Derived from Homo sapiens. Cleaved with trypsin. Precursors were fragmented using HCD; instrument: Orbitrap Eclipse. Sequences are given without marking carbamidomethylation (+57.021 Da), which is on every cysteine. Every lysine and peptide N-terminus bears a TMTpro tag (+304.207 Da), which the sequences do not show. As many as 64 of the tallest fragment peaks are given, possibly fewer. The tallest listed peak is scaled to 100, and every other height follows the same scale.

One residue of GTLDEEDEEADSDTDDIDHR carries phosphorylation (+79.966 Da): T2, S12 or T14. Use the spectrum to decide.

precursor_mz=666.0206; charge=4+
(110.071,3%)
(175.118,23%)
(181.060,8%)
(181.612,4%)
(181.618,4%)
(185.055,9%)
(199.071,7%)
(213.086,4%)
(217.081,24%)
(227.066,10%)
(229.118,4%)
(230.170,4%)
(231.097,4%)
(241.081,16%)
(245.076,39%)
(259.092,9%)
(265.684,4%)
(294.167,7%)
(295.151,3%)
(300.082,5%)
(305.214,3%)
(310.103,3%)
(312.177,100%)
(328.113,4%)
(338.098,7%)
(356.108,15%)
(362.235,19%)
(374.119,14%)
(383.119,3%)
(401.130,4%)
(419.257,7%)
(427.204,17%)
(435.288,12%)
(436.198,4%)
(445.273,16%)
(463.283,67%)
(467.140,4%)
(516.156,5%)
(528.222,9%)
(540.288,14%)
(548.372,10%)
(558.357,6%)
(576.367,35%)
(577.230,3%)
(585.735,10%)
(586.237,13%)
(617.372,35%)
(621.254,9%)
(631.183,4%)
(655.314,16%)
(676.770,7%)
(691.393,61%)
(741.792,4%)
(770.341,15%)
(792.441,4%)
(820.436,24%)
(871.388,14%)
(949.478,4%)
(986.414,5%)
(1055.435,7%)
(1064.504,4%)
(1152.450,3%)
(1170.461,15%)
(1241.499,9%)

Answer: S12 (GTLDEEDEEADS(ph)DTDDIDHR). Judged by y7 2+ at 436.198, y7 at 871.388 and y8 at 986.414, the fit is to S12 and not to T14. Compatible with b2 at 463.283, b3 at 576.367 and b4 at 691.393: S12. Not compatible: T2.

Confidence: 99%
Annotated peaks: y1 175.118; y2 312.177; y3 427.204; y4 540.288; y5 655.314; y6 770.341; y7 871.388; y7 2+ 436.198; y8 986.414; b1 362.235; b2 463.283; b3 576.367; b4 691.393; b5 820.436; b6 949.478; b7 1064.504; y2-H2O 294.167; y2-NH3 295.151; y9-H3PO4 1055.435; y9-H3PO4 2+ 528.222; y10-H3PO4 1170.461; y10-H3PO4 2+ 585.735; y11-H3PO4 1241.499; y11-H3PO4 2+ 621.254; b2-H2O 445.273; b3-H2O 558.357; a2 435.288; a3 548.372; a5 792.441; internal DT-H2O 199.071; internal DT 217.081; internal DE-H2O 227.066; internal LD 229.118; internal EE-CO 231.097; internal EE-H2O 241.081; internal DE 245.076; internal EE 259.092; internal DEE-H2O 356.108; internal DEE 374.119; imm H 110.071; whole tag 305.214; y10-H3PO4 2+ isotope 586.237